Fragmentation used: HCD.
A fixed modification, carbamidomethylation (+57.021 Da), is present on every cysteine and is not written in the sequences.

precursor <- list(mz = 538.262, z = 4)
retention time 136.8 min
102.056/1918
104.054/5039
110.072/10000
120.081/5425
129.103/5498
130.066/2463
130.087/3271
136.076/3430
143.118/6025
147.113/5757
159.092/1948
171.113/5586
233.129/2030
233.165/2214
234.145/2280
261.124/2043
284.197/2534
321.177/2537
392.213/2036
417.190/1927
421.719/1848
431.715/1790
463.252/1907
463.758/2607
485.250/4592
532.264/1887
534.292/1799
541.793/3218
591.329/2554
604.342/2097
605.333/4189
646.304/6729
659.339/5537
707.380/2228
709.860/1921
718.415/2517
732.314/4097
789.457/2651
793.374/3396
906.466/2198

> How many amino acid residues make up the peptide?
Peptide length = 19 residues.

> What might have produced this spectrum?
MERWETPYMHALAAAASSK
Match confidence: near certain

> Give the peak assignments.
102.056 is imm E, 104.054 is imm M, 110.072 is imm H, 129.103 is y1-H2O, 130.087 is y1-NH3, 136.076 is imm Y, 147.113 is y1, 159.092 is imm W, 233.129 is PY-CO internal, 234.145 is y2, 261.124 is PY internal, 321.177 is y3, 392.213 is y4, 417.190 is b3, 463.252 is y5, 463.758 is y10++, 534.292 is y6, 605.333 is y7, 659.339 is y13++, 709.860 is y14++, 718.415 is y8, 732.314 is b5, 789.457 is y9